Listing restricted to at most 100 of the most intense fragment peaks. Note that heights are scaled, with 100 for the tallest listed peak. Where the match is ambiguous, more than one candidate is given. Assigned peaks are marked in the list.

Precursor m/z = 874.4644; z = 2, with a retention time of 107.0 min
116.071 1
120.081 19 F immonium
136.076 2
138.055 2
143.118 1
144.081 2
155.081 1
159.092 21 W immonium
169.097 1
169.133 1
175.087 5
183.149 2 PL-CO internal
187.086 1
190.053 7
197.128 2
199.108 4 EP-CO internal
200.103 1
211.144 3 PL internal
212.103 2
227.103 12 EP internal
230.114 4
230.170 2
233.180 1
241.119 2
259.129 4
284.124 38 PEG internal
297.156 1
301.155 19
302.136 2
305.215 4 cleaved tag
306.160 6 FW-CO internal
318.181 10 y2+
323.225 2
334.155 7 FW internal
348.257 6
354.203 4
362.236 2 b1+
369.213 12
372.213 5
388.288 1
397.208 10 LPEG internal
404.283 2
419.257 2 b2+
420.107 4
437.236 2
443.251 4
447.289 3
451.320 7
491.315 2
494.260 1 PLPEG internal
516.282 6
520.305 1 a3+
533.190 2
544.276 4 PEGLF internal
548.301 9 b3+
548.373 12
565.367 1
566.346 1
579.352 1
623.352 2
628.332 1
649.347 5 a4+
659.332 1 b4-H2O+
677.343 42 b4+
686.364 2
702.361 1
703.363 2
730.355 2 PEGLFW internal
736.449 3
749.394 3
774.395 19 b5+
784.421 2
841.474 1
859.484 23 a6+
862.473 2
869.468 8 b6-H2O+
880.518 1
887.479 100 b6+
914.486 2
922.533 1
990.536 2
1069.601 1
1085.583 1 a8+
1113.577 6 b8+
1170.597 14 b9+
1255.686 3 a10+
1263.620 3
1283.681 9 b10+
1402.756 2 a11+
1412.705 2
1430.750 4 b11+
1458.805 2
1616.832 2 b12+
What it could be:
- [TMTpro]-GGEEPLPEGLFWL (0.99)
Modifications: a TMTpro tag on the N-terminus; Theoretical neutral mass: 1746.9153 Da; Intensity explained: 69%; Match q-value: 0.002; Measured neutral mass: 1746.914 Da; Order not shown by the fragments: P7-E8

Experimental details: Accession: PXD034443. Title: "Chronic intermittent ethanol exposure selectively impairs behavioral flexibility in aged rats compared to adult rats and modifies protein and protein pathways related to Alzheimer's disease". In terms of species, the sample is from Rattus norvegicus. Experimental condition: material: hippocampus; time: aged (70 weeks old at start); tmt mix: ethanol gavage and water gavage rats; fraction: 20. Digestion: trypsin. Acquisition instrument: Q Exactive HF.